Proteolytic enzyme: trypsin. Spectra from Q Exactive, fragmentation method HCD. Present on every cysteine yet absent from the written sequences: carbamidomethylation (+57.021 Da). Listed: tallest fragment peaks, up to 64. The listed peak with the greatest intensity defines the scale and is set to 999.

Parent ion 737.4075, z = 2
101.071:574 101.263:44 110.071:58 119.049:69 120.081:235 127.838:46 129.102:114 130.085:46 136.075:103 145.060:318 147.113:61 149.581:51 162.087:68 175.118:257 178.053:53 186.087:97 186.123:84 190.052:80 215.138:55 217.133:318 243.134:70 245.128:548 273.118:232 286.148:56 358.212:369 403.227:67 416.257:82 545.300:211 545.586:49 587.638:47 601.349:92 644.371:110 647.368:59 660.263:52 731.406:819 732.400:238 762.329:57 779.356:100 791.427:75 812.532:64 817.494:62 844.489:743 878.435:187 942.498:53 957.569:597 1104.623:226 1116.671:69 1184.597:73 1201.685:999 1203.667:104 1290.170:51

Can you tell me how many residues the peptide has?
Number of residues: 13.

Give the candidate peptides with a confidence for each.
- SGQPFLLSVELQR (99%)

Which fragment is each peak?
imm Q (101.071), imm F (120.081), b2 (145.060), y1 (175.118), internal GQ (186.087), internal EL-28 (215.138), internal EL (243.134), a3 (245.128), b3 (273.118), y2-17 (286.148), internal PFL (358.212), y3 (416.257), y4 (545.300), y10^2 (601.349), y5 (644.371), y6 (731.406), y7 (844.489), y8 (957.569), y9 (1104.623), y10 (1201.685)

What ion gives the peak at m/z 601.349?
m/z 601.349 represents y10^2, namely the last 10 residues (PFLLSVELQR), charge 2+.

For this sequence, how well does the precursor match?
The calculated value is m/z 737.4066, and the resulting error is +1.2 ppm.